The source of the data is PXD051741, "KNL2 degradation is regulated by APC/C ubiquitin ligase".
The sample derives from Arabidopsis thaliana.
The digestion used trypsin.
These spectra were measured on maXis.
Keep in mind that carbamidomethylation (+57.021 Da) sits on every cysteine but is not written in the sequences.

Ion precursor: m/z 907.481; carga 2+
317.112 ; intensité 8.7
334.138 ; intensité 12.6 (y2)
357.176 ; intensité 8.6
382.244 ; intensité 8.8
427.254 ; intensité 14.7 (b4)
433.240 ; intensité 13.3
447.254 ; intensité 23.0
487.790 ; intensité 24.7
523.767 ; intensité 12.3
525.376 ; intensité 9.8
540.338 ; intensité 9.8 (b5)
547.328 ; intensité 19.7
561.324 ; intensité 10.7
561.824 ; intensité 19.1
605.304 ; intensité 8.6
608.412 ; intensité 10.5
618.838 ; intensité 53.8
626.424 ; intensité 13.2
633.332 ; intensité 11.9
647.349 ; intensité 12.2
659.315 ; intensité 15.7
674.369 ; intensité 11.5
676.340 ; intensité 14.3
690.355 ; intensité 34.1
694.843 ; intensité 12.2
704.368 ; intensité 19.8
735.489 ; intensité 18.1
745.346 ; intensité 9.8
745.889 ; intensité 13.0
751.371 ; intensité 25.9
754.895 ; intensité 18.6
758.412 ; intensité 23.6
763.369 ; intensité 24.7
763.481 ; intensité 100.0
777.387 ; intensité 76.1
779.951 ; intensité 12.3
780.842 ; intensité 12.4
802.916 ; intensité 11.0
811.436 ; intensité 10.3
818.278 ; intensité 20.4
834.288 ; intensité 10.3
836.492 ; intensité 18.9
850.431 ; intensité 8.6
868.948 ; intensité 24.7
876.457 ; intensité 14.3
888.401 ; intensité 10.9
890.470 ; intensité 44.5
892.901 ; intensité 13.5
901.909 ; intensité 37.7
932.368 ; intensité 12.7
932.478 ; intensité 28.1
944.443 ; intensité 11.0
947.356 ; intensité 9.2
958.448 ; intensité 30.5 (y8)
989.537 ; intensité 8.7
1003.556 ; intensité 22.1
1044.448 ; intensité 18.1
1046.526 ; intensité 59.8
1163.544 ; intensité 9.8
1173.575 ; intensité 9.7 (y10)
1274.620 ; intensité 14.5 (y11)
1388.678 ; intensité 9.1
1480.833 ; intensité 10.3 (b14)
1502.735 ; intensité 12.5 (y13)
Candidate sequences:
- VVLDITSKPPSTIEWE | 0.90
Modified residues: none; Calculated mass: 1812.9509 Da; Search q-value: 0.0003; Neutral mass: 1812.947 Da